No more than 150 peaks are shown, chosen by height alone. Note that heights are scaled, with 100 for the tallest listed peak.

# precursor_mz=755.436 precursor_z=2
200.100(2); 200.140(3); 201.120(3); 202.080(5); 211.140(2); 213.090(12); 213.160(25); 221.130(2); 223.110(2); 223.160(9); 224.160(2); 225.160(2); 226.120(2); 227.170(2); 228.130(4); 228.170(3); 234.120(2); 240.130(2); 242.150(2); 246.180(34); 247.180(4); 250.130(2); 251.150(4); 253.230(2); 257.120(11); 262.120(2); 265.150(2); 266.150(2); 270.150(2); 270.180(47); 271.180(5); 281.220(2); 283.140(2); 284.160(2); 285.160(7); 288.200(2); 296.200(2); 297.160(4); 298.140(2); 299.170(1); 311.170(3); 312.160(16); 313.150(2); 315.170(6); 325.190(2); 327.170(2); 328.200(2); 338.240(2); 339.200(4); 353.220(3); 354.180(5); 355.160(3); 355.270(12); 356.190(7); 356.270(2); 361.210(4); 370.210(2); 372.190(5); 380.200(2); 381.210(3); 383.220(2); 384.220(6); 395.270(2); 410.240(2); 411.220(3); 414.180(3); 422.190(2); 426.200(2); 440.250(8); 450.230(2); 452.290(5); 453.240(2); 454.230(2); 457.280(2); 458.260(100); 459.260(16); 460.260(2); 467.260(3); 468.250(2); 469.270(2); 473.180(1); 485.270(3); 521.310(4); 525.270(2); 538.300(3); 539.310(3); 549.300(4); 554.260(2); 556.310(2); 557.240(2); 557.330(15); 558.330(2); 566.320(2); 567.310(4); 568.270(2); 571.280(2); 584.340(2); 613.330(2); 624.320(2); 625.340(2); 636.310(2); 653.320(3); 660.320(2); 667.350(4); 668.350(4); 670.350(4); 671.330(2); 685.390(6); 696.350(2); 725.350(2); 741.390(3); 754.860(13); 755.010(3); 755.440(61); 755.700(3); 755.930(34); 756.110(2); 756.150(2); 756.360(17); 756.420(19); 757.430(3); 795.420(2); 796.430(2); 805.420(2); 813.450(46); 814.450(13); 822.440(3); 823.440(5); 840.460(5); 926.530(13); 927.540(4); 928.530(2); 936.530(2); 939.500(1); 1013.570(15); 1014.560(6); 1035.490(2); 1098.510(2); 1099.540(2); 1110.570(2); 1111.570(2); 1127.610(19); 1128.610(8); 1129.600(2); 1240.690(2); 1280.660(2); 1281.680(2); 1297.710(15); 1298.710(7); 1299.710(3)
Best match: IVGLNSLGAQVPDVK
How sure: 0.99
Molecular formula: C67H116N18O21; Share of listed intensity explained: 54%; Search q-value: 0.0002; Protein: Dolichyl-diphosphooligosaccharide--protein glycosyltransferase subunit 2 (Rpn2, P25235); Position in protein: 55-69; Taxon: Rattus norvegicus; Measured neutral mass: 1508.857 Da; Order not shown by the fragments: I1-V2, G8-A9, V14-K15
Peak assignments:
* 213.160 = b_2
* 228.170 = y_2-H2O
* 242.150 = LGA internal
* 246.180 = y_2
* 270.180 = b_3
* 299.170 = AQV internal
* 325.190 = QVP internal
* 361.210 = y_3
* 370.210 = y_7-NH3++
* 372.190 = GLNS internal
* 440.250 = y_4-H2O
* 458.260 = y_4
* 459.260 = y_4 M+1
* 460.260 = y_4 M+2
* 539.310 = y_5-H2O
* 557.330 = y_5
* 558.330 = y_5 M+1
* 566.320 = b_6-H2O
* 567.310 = b_6-NH3
* 584.340 = b_6
* 685.390 = y_6
* 755.440 = p++
* 813.450 = y_8
* 814.450 = y_8 M+1
* 926.530 = y_9
* 927.540 = y_9 M+1
* 936.530 = b_10-NH3
* 1013.570 = y_10
* 1110.570 = y_11-NH3
* 1111.570 = y_11-NH3 M+1
* 1127.610 = y_11
* 1128.610 = y_11 M+1
* 1240.690 = y_12
* 1297.710 = y_13
* 1298.710 = y_13 M+1
* 1299.710 = y_13 M+2

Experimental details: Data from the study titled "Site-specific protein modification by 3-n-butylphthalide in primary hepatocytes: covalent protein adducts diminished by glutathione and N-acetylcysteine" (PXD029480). The specimen is from Rattus norvegicus. The digest was prepared with trypsin. Acquired on Q Exactive HF-X.